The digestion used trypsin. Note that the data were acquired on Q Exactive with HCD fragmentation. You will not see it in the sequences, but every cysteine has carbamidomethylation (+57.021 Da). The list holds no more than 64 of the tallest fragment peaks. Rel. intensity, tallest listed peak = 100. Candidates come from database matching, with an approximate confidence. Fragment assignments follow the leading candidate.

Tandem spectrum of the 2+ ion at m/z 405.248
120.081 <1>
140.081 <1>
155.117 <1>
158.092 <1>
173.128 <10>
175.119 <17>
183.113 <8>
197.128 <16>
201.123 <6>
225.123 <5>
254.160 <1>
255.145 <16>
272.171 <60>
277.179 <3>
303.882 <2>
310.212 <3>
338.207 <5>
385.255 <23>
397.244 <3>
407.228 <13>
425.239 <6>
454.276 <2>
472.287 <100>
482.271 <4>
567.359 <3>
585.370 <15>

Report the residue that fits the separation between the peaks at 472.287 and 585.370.
The interval measures 113.083 and matches leucine or isoleucine (L/I), residue mass 113.084.

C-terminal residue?
R = arginine.

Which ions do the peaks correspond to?
y(4)	472.287
y(2)	272.171
y(3)	385.255
y(1)	175.119
y(2)-NH3	255.145
a(2)	197.128
y(5)	585.370
b(4)-H2O	407.228
int. LS-CO	173.128
int. LS-H2O	183.113
int. LS	201.123
b(4)	425.239
b(3)	338.207
b(2)	225.123
y(5)-H2O	567.359
a(4)	397.244
a(3)	310.212
y(4)-H2O	454.276
y(1)-NH3	158.092
y(2)-H2O	254.160

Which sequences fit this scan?
[-17.0265]-QLLSIPR [high, 99%]

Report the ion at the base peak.
The m/z 472.287 peak is y(4), meaning the last 4 residues (SIPR), charge 1+.